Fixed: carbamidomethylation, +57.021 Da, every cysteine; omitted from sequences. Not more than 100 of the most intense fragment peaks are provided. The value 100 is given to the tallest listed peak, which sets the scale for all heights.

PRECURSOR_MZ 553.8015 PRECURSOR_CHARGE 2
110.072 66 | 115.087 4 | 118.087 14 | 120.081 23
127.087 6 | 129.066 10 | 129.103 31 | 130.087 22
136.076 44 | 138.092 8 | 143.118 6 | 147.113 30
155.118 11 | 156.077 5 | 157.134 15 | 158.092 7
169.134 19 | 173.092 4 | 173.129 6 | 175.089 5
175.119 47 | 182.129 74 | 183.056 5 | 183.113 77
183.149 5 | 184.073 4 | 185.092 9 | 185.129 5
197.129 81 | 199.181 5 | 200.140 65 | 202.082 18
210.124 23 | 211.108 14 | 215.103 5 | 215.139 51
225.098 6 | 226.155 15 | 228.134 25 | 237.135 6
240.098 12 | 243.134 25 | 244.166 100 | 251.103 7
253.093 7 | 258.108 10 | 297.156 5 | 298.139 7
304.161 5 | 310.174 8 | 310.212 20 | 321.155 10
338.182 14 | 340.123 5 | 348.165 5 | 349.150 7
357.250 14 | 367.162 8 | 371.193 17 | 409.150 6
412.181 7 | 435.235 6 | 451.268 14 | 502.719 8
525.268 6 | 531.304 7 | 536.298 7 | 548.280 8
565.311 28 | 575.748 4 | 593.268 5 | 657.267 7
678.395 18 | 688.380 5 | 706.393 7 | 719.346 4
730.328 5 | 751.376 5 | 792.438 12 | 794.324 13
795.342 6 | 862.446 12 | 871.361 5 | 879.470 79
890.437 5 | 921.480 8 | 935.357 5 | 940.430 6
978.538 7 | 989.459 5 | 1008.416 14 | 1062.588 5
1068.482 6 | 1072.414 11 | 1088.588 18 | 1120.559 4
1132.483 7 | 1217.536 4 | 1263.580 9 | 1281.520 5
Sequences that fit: {"QVSNLNLYR": 0.99}
Modified residues: none
Elemental formula: C48H79N15O15
Theoretical neutral mass: 1105.5880 Da
Bond coverage: 8 of 8
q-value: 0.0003
Precursor neutral mass: 1105.588 Da
Fragment ions: 175.119 = y1 +R | 338.182 = y2 +Y | 451.268 = y3 +L | 565.311 = y4 +N | 678.395 = y5 +L | 792.438 = y6 +N | 879.470 = y7 +S | 978.538 = y8 +V | 228.134 = b2 +QV | 158.092 = y1-NH3 | 321.155 = y2-NH3 | 548.280 = y4-NH3 | 862.446 = y7-NH3 | 210.124 = b2-H2O | 211.108 = b2-NH3 | 297.156 = b3-H2O | 298.139 = b3-NH3 | 412.181 = b4-NH3 | 525.268 = b5-NH3 | 200.140 = a2 | 136.076 = immonium Y

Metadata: The study's record names Spodoptera frugiperda and Trichoplusia ni. Sample conditions: strain: Sf21; material: cells; extract: tryptic peptides, high pH reversed-phase prefractionated; method: MaxQuant Andromeda peak list, HCD FTMS. The proteins underwent trypsin digestion. Fragment m/z values are singly charged equivalents where a charge could be assigned, and as recorded otherwise.